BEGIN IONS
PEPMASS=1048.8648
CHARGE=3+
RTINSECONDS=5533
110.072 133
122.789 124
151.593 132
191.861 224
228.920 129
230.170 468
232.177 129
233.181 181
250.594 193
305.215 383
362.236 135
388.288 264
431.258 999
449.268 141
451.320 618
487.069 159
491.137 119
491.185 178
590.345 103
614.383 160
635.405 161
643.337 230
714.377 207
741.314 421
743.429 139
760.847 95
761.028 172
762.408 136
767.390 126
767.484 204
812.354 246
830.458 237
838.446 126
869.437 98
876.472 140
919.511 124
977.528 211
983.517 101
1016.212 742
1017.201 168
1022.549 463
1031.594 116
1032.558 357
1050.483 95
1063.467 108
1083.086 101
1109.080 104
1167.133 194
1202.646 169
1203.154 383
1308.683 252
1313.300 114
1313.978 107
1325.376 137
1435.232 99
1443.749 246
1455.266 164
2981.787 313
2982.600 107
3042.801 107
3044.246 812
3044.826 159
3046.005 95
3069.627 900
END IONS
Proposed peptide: [+304.2071]-GS[+79.9663]PDAPATPEK[+304.2071]EEVAFSEYK[+304.2071]
ID confidence: 0.99
Modified residues: a TMTpro tag on the N-terminus, phosphorylation on S2, a TMTpro tag on K11 and a TMTpro tag on K20; Molecular formula: C119[13C]21H218N25[15N]6O47P; Precursor error: -5.1 ppm; Matched intensity: 45%; Bond coverage: 12 of 19; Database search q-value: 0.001; Protein match: Microtubule-associated protein 2 (Map2, P20357); Position in protein: 1351-1370; Precursor neutral mass: 3143.573 Da; Peptide ends: one end was not made by the enzyme; Order taken from the database: P3-D4, P6-A7, P9-E10, K11-A15
Marked peaks:
305.215 → tag ion
362.236 → b1
431.258 → b2-H3PO4
451.320 → y1
614.383 → y2
643.337 → b4-H3PO4
714.377 → b5-H3PO4
741.314 → b4
743.429 → y3
812.354 → b5
830.458 → y4
919.511 → y10(2+)
977.528 → y5
983.517 → b8-H3PO4
1016.212 → prec-H3PO4(3+)
1032.558 → y12(2+)
1063.467 → b8-H2O
1083.086 → y13(2+)
1109.080 → b16-H3PO4(2+)
1167.133 → y15(2+)
1202.646 → y16(2+)
1203.154 → y16(2+)+i
1308.683 → y18(2+)

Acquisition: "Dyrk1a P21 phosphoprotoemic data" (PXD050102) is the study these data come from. Material from Mus musculus was analysed. Sample details: material: whole brain; time: postnatal day 21; extract: phosphopeptide immunoaffinity enrichment. Proteolysis: trypsin. Tandem mass spectra were obtained on Orbitrap Fusion by means of HCD fragmentation.